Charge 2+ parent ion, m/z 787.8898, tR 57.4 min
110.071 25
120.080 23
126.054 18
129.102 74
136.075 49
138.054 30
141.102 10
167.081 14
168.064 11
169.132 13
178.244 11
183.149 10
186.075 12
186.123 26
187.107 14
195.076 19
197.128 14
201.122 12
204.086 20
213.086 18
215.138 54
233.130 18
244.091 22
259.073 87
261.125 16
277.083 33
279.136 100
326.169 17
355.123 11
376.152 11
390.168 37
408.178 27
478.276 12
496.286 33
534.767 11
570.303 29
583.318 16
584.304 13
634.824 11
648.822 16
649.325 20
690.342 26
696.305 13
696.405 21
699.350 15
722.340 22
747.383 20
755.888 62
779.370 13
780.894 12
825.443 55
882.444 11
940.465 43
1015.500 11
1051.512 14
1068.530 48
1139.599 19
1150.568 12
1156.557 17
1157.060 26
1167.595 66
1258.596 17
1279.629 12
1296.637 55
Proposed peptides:
- [-17.0265]-QAGKKSLEDQVEM[+15.9949]L (confident)
PTMs: cyclisation to pyroglutamate on the N-terminus and oxidation on M13 | Error: -0.5 ppm | Matched intensity: 48% | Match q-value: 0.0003 | Species: Homo sapiens | Observed mass: 1573.765 Da
Matched peaks: 215.138 y2-CH4SO; 261.125 y2-H2O; 279.136 y2; 376.152 internal VEM[+15.9949]; 390.168 y3-H2O; 408.178 y3; 478.276 b5-H2O; 496.286 b5; 534.767 b10 2+; 583.318 b6; 584.304 b11 2+; 648.822 b12 2+; 649.325 b12 2+ isotope; 696.405 b7; 722.340 b13 2+; 755.888 precursor-CH4SO 2+; 779.370 precursor-NH3 2+; 825.443 b8; 940.465 b9; 1068.530 b10; 1139.599 a11; 1150.568 b11-NH3; 1167.595 b11; 1296.637 b12

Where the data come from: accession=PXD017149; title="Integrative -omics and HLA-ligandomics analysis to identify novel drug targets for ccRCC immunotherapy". Species of origin: Homo sapiens. HLA ligandomics of clear cell renal cell carcinoma tumors, paired non-tumor kidney tissue and benign tissues was used to find tumor-exclusive HLA-presented peptides. These were intersected with ccRCC-enriched pathway genes from transcriptomics to propose immunotherapy targets. Sample conditions: material: tumor tissue; clinical group: clear cell renal cell carcinoma; extract: HLA class II peptides (Tü39 and L243 immunoprecipitation). Was there a digestion step? No, the peptides were measured without protease treatment. These are HCD spectra acquired on LTQ Orbitrap.